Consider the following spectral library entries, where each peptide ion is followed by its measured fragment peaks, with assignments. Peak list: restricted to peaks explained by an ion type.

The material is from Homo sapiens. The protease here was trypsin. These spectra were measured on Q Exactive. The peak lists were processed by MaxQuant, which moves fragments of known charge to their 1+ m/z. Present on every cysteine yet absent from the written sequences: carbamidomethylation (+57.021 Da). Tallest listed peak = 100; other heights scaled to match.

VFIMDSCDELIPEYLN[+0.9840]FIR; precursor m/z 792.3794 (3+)
1052.542 | 100 y8
435.272 | 73 y3
550.302 | 35 y4
826.446 | 34 y6
261.159 | 23 int(FI)
227.103 | 21 int(PE)
955.483 | 19 y7
233.165 | 17 int(FI-CO)
199.107 | 16 int(PE-CO)
360.228 | 16 b3
247.144 | 14 b2
390.165 | 12 int(PEY)
219.150 | 9 a2
663.382 | 7 y5
358.162 | 4 int(DEL)
1097.432 | 4 b9
405.109 | 3 int(CDE)
533.273 | 3 y4-NH3
363.096 | 3 int(DSC)
245.077 | 2 int(DE)
360.158 | 2 int(IMD)
376.188 | 2 int(LN[+0.9840]F)
492.136 | 2 int(SCDE)
288.202 | 2 y2
229.117 | 1 int(LN[+0.9840])
Assignment confidence: confident, 99%